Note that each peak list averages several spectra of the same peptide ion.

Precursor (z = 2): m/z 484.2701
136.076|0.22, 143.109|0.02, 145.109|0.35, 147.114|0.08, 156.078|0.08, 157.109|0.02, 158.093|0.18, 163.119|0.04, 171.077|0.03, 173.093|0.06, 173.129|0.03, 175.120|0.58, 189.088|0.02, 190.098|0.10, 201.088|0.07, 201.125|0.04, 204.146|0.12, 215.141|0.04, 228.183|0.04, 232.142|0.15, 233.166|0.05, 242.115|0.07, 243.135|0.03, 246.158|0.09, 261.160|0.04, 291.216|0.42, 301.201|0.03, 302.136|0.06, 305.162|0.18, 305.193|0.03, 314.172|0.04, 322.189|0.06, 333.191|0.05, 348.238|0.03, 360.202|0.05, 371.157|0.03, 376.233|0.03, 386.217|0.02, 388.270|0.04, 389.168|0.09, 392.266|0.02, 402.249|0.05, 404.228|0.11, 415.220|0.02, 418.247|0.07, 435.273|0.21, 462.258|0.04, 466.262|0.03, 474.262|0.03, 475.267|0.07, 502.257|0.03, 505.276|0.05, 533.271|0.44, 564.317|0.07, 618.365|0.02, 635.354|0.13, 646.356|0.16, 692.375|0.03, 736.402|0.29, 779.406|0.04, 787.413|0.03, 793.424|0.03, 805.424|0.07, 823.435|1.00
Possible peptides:
  (+144.10)-STAELFR | 0.99
Theoretical neutral mass: 966.5256 Da | Protein: Multidrug resistance protein 1 (PF3D7_0523000, Q7K6A5) | Protein's organism: Plasmodium falciparum
Peak assignments:
tag ion	145.109
y1-H2O	157.109
y1-NH3	158.093
internal TA	173.093
y1	175.120
internal AE	201.088
a1	204.146
internal EL-CO	215.141
b1	232.142
internal LF-CO	233.166
internal EL	243.135
internal LF	261.160
internal TAE	302.136
y2-NH3	305.162
a2	305.193
internal AEL	314.172
y2	322.189
b2	333.191
a3	376.233
b3-H2O	386.217
b3	404.228
internal TAEL	415.220
y3-NH3	418.247
y3	435.273
precursor-H2O(2+)	475.267
a4	505.276
b4	533.271
y4	564.317
a5	618.365
y5	635.354
b5	646.356
y6	736.402
b6	793.424

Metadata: Sample origin: Plasmodium falciparum. The experiment used HCD for fragmentation.